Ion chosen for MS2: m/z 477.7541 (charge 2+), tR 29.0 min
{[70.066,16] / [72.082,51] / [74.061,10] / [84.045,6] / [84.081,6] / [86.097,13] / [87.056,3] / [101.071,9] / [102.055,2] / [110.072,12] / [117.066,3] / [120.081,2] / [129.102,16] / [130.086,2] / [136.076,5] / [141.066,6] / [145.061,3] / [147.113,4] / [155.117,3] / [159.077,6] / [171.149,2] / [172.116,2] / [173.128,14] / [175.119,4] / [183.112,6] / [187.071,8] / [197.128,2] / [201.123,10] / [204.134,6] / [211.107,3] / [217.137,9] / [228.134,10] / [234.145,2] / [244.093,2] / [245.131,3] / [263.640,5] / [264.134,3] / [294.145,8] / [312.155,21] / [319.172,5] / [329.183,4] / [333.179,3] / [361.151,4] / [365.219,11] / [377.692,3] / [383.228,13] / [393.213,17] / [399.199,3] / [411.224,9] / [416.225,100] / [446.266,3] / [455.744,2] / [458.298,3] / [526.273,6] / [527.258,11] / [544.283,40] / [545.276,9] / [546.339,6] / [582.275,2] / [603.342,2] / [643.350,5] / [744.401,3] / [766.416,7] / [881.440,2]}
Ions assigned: 70.066 -> immonium P; 72.082 -> immonium V; 74.061 -> immonium T; 84.045 -> a1; 101.071 -> immonium Q; 117.066 -> GS-CO internal; 145.061 -> GS internal; 173.128 -> VT-CO internal; 175.119 -> y1; 183.112 -> a2; 201.123 -> VT internal; 211.107 -> b2; 228.134 -> VQ internal; 263.640 -> y5-H2O(2+); 264.134 -> y5-NH3(2+); 294.145 -> b3-H2O; 312.155 -> b3; 319.172 -> y3; 329.183 -> TVQ internal; 383.228 -> a4; 393.213 -> b4-H2O; 399.199 -> y4-NH3; 411.224 -> b4; 416.225 -> y4; 526.273 -> y5-H2O; 527.258 -> y5-NH3; 544.283 -> y5; 643.350 -> y6; 744.401 -> y7
Possible sequences:
1. [-17.0265]-QVTVQPGSR [99%]
Modifications: cyclisation to pyroglutamate on the N-terminus | Elemental formula: C40H67N13O14 | Share of listed intensity explained: 70% | Cleavages seen: 6 of 8 | Observed mass: 953.494 Da

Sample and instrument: Organism: Homo sapiens. Conditions of this sample: strain: U2OS; treatment: hydroxyurea; time: 2 h; extract: His10-SUMO-2 conjugate purification (denaturing). Enzymatic digestion was performed using trypsin. Peptides were fragmented with HCD.